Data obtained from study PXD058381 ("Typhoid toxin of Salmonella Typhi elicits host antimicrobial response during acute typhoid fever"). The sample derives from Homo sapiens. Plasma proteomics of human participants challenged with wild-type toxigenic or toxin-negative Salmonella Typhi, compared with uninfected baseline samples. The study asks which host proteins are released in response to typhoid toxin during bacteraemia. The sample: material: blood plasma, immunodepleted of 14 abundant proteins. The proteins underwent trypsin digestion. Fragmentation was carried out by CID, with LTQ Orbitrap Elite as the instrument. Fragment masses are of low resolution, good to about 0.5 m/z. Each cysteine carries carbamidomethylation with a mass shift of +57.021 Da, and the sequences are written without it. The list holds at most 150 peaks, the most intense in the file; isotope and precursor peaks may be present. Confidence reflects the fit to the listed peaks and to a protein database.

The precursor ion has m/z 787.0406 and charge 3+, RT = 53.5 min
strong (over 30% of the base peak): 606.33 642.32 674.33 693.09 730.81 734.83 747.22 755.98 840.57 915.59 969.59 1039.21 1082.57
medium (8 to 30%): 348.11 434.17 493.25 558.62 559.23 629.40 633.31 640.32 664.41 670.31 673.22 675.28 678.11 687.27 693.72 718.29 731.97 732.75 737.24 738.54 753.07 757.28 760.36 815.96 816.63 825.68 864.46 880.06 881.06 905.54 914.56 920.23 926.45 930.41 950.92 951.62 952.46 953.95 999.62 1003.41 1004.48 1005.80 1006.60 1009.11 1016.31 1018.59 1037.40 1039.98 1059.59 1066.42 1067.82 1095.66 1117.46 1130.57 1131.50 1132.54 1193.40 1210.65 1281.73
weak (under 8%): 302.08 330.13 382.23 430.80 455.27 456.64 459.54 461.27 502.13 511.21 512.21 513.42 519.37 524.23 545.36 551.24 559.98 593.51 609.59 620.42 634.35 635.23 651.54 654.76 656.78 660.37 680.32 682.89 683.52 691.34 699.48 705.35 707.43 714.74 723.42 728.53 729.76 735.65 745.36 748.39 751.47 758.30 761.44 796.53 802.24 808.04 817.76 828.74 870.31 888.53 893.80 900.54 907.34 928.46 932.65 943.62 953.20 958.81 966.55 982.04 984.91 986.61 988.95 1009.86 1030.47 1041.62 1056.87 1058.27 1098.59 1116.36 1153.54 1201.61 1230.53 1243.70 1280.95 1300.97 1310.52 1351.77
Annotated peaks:
m/z 674.33: y5
m/z 734.83: y19^3+
m/z 606.33: b11-H2O^2+
m/z 915.59: y15^2+
m/z 930.41: y7
m/z 1059.59: y8
m/z 950.92: y16^2+
m/z 675.28: y5 13C
m/z 1130.57: y9
m/z 815.96: y13^2+
m/z 880.06: y14^2+
m/z 1066.42: y18^2+
m/z 953.95: b17^2+
m/z 1131.50: y9 13C
m/z 559.23: b10^2+
m/z 1003.41: b9
m/z 511.21: y4
m/z 1243.70: y10
m/z 330.13: b3
m/z 802.24: y6
Call: [+27.9949]-EATEAAKCNLLAEKQYGFCK (75%); alternatively EAT[+27.9949]EAAKCNLLAEKQYGFCK (5%)
Neutral mass: 2358.100 Da